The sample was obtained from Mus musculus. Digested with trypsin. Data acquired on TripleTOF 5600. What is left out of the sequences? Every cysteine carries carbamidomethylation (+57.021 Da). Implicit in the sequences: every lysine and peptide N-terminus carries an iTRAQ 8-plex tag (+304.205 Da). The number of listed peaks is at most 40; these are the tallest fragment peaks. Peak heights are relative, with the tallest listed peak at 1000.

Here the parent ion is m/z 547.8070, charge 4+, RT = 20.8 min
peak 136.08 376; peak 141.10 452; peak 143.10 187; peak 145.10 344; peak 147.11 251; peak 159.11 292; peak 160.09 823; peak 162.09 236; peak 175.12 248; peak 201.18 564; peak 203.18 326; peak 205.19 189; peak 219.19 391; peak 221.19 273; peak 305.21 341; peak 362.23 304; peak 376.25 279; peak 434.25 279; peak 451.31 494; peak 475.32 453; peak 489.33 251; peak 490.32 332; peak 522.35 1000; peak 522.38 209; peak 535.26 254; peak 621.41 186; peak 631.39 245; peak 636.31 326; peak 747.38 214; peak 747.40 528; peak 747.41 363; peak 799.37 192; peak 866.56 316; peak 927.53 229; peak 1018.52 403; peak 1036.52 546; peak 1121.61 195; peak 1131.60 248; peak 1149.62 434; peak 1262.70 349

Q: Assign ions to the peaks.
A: Y immonium 136.08 | y1 175.12 | whole tag 305.21 | b1 434.25 | b3²⁺ 490.32 | y4 535.26 | b6²⁺ 631.39 | y5 636.31 | y6 799.37 | b2 866.56

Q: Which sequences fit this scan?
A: EKLPANQYTWSSR
Confidence in the match: 99%
Other candidates: none

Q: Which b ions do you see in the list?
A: b1, b2, b3 and b6.

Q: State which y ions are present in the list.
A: y1, y4, y5 and y6.

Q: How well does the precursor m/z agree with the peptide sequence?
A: From the calculated m/z, 547.8047, an error of +4.2 ppm follows.